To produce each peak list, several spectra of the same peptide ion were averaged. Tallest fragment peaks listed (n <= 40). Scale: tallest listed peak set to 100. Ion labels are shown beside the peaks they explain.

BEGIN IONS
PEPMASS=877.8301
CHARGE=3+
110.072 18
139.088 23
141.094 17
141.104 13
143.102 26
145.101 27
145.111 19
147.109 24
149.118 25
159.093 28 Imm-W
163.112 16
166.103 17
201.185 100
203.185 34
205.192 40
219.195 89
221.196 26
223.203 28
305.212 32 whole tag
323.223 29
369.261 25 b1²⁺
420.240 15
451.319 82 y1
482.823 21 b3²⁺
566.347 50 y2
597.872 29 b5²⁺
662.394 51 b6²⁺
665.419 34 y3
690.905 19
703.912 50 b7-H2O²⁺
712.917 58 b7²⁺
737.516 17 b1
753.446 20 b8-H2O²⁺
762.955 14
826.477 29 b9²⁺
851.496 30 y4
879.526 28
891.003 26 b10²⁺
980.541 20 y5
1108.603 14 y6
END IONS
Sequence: [iTRAQ8plex]-K[iTRAQ8plex]LNTEETVQEWVDK[iTRAQ8plex]
Confidence: 0.99
Alternatives: n/a
Molecular formula: C96[13C]21H191N28[15N]3O36 | Share of listed intensity explained: 49% | Source protein: Tyrosine--tRNA ligase (tyrS, P0AGJ9) | Location: 90-103 | Protein's organism: Escherichia coli | Stretches of unproven order: L2-N3, T4-E5

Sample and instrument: Sample species: Escherichia coli. The experiment used HCD for fragmentation.